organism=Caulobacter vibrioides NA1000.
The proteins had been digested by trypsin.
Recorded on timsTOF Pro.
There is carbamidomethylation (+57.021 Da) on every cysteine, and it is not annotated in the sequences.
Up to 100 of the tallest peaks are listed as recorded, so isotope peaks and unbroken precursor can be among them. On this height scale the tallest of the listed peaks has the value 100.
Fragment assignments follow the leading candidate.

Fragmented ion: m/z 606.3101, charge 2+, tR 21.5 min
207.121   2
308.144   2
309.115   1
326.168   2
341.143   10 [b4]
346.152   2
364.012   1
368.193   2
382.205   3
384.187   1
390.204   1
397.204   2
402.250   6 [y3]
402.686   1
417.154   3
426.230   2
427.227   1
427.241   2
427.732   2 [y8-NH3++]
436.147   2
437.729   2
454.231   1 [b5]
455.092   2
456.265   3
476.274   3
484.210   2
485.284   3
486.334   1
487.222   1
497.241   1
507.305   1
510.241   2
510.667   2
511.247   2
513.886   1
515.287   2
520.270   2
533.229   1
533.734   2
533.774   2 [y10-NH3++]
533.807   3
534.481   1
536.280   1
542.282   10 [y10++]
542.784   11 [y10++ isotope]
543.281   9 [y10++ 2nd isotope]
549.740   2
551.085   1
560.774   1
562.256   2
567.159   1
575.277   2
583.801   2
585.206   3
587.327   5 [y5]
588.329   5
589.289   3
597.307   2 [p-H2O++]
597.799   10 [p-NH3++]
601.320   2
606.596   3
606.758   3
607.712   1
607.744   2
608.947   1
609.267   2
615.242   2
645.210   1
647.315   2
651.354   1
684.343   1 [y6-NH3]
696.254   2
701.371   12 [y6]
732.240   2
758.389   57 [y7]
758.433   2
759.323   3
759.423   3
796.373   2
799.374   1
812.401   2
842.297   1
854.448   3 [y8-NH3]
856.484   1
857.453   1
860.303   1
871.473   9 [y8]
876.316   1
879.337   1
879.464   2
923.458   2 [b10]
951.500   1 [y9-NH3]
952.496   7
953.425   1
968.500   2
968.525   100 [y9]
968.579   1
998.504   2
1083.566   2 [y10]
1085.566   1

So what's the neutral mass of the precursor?
1210.606 Da, obtained as 2 × (m/z − 1.00728).

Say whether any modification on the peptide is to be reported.
No reportable modification.

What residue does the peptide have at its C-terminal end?
Arginine, written R.

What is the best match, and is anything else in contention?
GADPIGNGQLNR
Match confidence: 0.99

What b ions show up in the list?
b4, b5 and b10.

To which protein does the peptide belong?
Conserved hypothetical cytosolic protein (CCNA_03401, A0A0H3CET9), residues 50 to 61.